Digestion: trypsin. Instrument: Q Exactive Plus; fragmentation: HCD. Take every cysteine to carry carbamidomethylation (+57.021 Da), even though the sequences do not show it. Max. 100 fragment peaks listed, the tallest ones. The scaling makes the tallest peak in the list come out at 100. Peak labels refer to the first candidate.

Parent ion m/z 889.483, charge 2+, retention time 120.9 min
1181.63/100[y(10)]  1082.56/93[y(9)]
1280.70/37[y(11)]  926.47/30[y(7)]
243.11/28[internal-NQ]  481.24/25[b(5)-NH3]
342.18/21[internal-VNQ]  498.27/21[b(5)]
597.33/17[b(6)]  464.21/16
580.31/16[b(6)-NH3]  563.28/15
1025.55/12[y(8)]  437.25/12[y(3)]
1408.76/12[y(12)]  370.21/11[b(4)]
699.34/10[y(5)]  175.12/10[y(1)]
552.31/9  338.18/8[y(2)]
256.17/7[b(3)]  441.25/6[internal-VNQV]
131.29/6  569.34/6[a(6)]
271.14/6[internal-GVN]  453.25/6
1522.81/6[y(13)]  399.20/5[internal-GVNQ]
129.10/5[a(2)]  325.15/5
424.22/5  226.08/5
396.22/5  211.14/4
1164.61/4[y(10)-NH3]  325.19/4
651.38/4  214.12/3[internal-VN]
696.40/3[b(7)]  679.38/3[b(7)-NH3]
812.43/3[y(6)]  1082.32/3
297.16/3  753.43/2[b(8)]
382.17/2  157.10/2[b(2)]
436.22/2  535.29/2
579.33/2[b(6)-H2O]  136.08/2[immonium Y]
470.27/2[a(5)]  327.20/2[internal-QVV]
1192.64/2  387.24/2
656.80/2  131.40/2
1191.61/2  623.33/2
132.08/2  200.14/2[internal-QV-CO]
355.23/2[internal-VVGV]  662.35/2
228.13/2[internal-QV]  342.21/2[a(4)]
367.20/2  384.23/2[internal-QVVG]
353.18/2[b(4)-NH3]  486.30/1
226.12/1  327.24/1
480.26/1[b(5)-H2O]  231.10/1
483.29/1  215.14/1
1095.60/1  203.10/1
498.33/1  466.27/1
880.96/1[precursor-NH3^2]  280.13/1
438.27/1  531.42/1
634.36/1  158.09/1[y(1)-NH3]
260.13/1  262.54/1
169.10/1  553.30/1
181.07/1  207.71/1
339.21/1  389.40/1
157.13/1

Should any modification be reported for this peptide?
No, nothing to report.

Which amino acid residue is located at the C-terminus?
R, that is, arginine.

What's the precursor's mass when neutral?
The expression (m/z − 1.00728) × 2 evaluates to 1776.951 Da.

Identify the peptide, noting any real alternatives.
- VGVNQVVGVNLFDVYR: 99%

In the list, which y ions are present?
y1, y2, y3, y5, y6, y7, y8, y9, y10, y11, y12 and y13.

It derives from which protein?
Phenylalanine--tRNA ligase beta subunit (pheT, Q8XE32, Escherichia coli), residues 730 to 745.

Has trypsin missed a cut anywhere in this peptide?
Zero missed sites.

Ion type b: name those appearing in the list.
b2, b3, b4, b5, b6, b7 and b8.